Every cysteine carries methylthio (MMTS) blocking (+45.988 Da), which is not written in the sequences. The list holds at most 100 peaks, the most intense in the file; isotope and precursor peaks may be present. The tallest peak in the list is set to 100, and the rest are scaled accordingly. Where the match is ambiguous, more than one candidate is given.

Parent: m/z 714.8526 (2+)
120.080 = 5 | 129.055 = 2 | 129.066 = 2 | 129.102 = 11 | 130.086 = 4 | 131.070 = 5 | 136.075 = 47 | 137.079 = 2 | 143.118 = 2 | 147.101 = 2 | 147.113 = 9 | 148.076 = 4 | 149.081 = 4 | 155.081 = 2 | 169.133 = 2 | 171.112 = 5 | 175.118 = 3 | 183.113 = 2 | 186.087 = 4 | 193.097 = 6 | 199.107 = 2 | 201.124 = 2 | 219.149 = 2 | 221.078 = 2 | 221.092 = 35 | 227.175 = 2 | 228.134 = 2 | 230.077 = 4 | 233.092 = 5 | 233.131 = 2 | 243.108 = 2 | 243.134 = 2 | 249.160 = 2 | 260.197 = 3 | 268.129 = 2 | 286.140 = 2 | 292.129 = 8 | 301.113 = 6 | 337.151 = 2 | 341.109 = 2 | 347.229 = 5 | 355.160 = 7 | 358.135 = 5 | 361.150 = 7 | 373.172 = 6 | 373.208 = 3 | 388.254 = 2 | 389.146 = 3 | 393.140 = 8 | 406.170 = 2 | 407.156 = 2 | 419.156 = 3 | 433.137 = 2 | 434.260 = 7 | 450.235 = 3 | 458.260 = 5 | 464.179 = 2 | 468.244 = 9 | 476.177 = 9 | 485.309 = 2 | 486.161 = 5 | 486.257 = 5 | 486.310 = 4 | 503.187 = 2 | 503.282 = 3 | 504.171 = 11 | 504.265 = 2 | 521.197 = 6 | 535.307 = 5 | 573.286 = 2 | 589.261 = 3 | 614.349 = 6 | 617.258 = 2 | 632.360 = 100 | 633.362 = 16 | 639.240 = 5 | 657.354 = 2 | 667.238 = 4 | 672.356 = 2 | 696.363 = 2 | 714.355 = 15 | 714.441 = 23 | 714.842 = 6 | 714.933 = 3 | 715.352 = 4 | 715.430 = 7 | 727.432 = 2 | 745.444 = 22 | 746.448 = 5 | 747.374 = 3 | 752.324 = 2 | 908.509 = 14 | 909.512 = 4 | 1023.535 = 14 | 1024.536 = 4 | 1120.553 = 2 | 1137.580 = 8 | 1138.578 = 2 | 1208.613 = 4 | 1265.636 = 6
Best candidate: YGANDYIPTSSIK
Confidence: confident
Mods: none
Elemental formula: C64H97N15O22
Theoretical neutral mass: 1427.6933 Da
Mass error: -1.8 ppm
Cleavages seen: 12 of 12
Measured neutral mass: 1427.691 Da
Residues the ladder does not order: none
Labelled peaks:
y1 147.11
y2 260.20
y3 347.23
y4 434.26
y5 535.31
y6 632.36
y7 745.44
y8 908.51
y9 1023.54
y10 1137.58
y11 1208.61
y12 1265.64
b2 221.09
b3 292.13
b4 406.17
b5 521.20
y1-H2O 129.10
y1-NH3 130.09
y6-H2O 614.35
y7-H2O 727.43
y10-NH3 1120.55
b4-NH3 389.15
b5-H2O 503.19
b5-NH3 504.17
b6-NH3 667.24
a2 193.10
internal GA 129.07
internal PT-CO 171.11
internal SI-H2O 183.11
internal AN 186.09
internal PT 199.11
internal SI 201.12
internal ND 230.08
internal GAN 243.11
internal PTS-H2O 268.13
internal PTS 286.14
internal AND 301.11
internal GAND 358.14
internal PTSS 373.17
internal NDY 393.14
internal ANDY 464.18
internal PTSSI 486.26
immonium Y 136.08
immonium Y M+1 137.08
y6 M+1 633.36
y7 M+1 746.45
y8 M+1 909.51
y9 M+1 1024.54
y10 M+1 1138.58

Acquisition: Sample from Marchantia polymorpha. Cleavage enzyme: trypsin. Acquisition: HCD on Orbitrap Exploris 480.